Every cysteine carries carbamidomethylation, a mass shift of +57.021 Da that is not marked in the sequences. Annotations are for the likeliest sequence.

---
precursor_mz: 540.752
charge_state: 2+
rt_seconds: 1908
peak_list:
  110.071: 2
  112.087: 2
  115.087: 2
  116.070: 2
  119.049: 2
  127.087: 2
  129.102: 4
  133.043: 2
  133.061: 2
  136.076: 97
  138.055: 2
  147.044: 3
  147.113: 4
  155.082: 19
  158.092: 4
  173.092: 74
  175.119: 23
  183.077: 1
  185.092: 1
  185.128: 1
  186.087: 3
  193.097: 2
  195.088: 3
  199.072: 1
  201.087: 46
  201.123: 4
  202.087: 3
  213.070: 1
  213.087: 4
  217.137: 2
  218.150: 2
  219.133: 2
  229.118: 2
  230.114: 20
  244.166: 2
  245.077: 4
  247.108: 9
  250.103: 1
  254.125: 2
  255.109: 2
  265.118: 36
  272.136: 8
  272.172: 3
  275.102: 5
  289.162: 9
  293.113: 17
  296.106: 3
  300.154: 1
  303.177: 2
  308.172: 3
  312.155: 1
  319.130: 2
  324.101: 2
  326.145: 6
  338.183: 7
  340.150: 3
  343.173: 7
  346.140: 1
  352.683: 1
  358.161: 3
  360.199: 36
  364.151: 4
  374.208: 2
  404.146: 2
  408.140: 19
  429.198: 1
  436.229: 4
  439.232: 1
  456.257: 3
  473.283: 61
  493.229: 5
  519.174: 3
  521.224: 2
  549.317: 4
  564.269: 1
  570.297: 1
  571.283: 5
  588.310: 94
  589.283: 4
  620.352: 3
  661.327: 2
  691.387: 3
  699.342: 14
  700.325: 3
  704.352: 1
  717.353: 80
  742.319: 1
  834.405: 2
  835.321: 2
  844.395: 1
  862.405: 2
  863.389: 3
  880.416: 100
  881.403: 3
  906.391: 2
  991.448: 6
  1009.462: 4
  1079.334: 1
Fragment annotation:
- 112.087: R-NH3 immonium
- 136.076: Y immonium
- 158.092: y1-NH3+
- 173.092: a2+
- 175.119: y1+
- 183.077: b2-H2O+
- 185.128: int. IA
- 186.087: int. AN
- 201.087: b2+
- 201.123: int. DI-CO
- 229.118: int. DI
- 245.077: int. ED
- 265.118: int. Q[+0.9840]Y-CO
- 272.136: y2-NH3+
- 289.162: y2+
- 293.113: int. Q[+0.9840]Y
- 300.154: int. DIA
- 340.150: int. EDI-H2O
- 343.173: y3-NH3+
- 346.140: b3-H2O+
- 358.161: int. EDI
- 360.199: y3+
- 364.151: b3+
- 408.140: int. YED
- 429.198: int. EDIA
- 456.257: y4-NH3+
- 473.283: y4+
- 521.224: int. YEDI
- 570.297: y5-H2O+
- 571.283: y5-NH3+
- 588.310: y5+
- 699.342: y6-H2O+
- 700.325: y6-NH3+
- 717.353: y6+
- 862.405: y7-H2O+
- 863.389: y7-NH3+
- 880.416: y7+
- 906.391: b8+
- 991.448: y8-H2O+
- 1009.462: y8+
Peptide: AQ[+0.9840]YEDIANR
Confidence in the match: high, 99%
Chemical formula: C45H69N13O18
Matched intensity: 81%
Backbone bonds with an ion: 8 of 8
Order not shown by the fragments: none

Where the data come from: The sample originates from Homo sapiens. Sample details: clinical group: histologically normal; time: adult; material: pancreas; extract: basic reversed-phase peptide fractionation; method: basic reversed-phase fractionation, LTQ Orbitrap Elite; fraction: 13. Proteins were cut into peptides with trypsin. Peptide fragmentation: HCD.